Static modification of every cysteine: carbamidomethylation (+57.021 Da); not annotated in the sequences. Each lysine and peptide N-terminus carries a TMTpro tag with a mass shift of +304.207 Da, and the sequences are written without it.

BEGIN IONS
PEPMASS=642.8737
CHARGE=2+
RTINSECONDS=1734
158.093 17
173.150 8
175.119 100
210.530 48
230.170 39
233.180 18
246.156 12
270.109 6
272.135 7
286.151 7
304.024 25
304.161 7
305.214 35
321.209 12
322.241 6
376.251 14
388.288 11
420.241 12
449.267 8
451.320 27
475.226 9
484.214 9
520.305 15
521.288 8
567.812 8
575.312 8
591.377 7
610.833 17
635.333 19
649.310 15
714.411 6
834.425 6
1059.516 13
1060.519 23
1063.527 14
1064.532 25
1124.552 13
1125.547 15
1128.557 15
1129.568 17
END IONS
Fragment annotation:
y1+ +K 451.320
b1+ +A 376.251
b3+ +GS 520.305
b4+ +D 635.333
b6+ +AQ 834.425
whole tag 305.214
Best candidate: AGSDAQK
Match confidence: 0.90
Modifications: only the fixed ones | Molecular formula: C42[13C]14H95N11[15N]4O18 | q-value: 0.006 | Order not shown by the fragments: G2-S3, A5-Q6

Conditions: Source organism: Rattus norvegicus. Sample conditions: strain: Wistar (RjHan:WI), male; material: liver; fraction: 2. For digestion, trypsin was used. How were the spectra acquired? On Q Exactive HF, using HCD.